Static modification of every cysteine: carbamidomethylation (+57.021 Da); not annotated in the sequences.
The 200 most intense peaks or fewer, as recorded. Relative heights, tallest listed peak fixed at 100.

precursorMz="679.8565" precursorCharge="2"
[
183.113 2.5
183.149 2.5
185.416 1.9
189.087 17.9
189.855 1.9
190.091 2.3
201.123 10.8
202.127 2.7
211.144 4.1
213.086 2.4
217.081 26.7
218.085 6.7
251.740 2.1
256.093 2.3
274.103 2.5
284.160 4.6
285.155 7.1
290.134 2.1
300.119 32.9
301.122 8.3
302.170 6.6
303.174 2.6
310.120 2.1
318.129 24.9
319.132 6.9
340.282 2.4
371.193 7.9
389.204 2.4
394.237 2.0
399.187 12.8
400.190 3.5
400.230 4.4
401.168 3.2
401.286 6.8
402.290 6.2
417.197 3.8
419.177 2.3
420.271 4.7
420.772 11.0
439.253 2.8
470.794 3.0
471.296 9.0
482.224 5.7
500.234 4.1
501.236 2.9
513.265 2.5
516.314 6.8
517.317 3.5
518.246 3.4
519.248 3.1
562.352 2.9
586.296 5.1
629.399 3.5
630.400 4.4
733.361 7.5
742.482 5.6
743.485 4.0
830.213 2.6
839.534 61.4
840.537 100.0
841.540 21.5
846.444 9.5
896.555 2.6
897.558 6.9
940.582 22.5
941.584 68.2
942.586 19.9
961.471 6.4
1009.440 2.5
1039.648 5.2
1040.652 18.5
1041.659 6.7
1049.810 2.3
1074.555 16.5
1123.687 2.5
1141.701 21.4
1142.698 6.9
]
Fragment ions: y3 400.230, y5 586.296, y6 733.361, y7 846.444, y8 961.471, y9 1074.555, b3 285.155, b5 513.265
Peptide call: NGILDLFGEPQR, probability 90%
Calculated mass: 1357.6990 Da | Precursor error: -0.4 ppm | Explained intensity: 8% | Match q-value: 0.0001 | From protein: Cholesterol oxidase (CTHT_0027980, G0S7F7) | Residues: 692-703 | Protein's organism: Chaetomium thermophilum | Observed mass: 1357.698 Da

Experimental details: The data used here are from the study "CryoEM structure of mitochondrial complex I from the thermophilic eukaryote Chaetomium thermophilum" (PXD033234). Sample: Thermochaetoides thermophila. Experimental condition: material: purified mitochondrial complex I. Protease used: trypsin. Spectra from Orbitrap Fusion Lumos, fragmentation method HCD.